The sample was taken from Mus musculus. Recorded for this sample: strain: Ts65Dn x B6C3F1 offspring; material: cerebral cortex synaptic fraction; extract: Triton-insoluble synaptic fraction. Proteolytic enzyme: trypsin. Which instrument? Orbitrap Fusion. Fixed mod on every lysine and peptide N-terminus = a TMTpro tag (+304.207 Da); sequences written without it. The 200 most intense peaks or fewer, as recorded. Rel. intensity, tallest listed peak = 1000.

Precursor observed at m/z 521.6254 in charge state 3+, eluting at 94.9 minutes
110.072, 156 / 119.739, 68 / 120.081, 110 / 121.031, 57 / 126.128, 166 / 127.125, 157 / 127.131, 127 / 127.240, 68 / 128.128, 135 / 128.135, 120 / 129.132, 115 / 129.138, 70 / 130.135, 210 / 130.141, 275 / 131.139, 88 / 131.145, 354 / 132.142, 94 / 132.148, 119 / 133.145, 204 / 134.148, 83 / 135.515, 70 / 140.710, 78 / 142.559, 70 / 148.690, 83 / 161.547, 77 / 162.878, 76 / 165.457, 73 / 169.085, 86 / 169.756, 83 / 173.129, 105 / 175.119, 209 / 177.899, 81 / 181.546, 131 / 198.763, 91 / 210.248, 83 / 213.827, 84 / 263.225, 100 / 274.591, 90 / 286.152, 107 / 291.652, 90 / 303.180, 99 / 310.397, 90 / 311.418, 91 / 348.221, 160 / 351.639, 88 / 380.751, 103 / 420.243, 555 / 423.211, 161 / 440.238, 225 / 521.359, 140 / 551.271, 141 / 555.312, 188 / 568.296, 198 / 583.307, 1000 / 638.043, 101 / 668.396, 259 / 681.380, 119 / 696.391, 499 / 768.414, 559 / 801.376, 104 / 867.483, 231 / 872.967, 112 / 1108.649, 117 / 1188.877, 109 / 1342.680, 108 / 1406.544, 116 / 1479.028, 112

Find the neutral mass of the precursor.
1561.854 Da, which is the difference m/z − 1.00728 multiplied by 3.

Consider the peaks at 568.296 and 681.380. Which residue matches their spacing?
For a gap of 113.084, the match is leucine or isoleucine (L/I), with residue mass 113.084.

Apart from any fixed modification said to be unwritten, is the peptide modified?
No, nothing to report.

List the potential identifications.
DYLVSLQHQR
Chance of being right: 99%

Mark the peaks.
175.119 [y1+ +R], 303.180 [y2+ +Q], 440.238 [y3+ +H], 568.296 [y4+ +Q], 681.380 [y5+ +L], 768.414 [y6+ +S], 867.483 [y7+ +V], 420.243 [b1+ +D], 583.307 [b2+ +Y], 696.391 [b3+ +L], 286.152 [y2-NH3+], 423.211 [y3-NH3+], 551.271 [y4-NH3+], 555.312 [a2+], 668.396 [a3+], 110.072 [imm. H], 126.128 [tag reporter], 127.125 [tag reporter], 127.131 [tag reporter], 128.128 [tag reporter], 128.135 [tag reporter], 129.132 [tag reporter], 129.138 [tag reporter], 130.135 [tag reporter], 130.141 [tag reporter], 131.139 [tag reporter], 131.145 [tag reporter], 132.142 [tag reporter], 132.148 [tag reporter], 133.145 [tag reporter], 134.148 [tag reporter]

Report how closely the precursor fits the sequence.
Calculated m/z 521.6252 implies an error of +0.4 ppm.

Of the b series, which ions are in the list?
b1, b2 and b3.

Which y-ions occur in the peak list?
y1, y2, y3, y4, y5, y6 and y7.

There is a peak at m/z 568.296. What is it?
What appears at m/z 568.296 is y4+, namely the last 4 residues (QHQR), charge 1+.